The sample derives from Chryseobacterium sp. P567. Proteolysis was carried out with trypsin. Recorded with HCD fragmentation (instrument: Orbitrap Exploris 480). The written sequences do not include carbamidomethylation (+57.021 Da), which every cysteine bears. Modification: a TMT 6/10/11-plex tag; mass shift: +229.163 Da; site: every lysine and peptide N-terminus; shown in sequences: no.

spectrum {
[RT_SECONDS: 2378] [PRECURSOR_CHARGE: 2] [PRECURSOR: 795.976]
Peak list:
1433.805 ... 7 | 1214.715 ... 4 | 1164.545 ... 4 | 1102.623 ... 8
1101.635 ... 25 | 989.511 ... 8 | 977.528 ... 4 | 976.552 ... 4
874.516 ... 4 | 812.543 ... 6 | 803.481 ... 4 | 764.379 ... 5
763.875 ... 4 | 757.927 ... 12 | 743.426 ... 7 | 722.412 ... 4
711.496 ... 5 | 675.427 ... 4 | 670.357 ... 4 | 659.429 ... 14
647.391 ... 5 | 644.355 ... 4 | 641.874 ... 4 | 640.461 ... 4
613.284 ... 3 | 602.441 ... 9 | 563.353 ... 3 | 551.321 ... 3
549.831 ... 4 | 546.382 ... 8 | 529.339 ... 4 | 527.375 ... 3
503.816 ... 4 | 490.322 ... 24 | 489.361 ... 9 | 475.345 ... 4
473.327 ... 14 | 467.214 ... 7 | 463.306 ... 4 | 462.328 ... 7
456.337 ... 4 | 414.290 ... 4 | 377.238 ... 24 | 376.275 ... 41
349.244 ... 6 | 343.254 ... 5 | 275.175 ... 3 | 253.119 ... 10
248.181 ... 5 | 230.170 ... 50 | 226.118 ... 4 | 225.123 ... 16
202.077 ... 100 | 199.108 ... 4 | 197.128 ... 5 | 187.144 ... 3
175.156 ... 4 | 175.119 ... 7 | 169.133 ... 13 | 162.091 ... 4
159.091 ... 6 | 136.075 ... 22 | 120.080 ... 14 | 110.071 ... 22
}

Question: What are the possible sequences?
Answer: FIPTGEDIIK, 95%

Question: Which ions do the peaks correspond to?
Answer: {"immonium F": 120.080, "tag ion": 230.170, "a1": 349.244, "y1": 376.275, "b1": 377.238, "a2": 462.328, "y2": 489.361, "b2": 490.322, "y8(2+)": 551.321, "y3": 602.441, "int. PTGEDI": 613.284, "b7": 989.511, "y8": 1101.635, "y9": 1214.715}

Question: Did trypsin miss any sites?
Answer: Zero missed sites.

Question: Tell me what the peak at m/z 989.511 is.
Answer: m/z 989.511, ion b7, the first 7 residues (FIPTGED), charge 1+.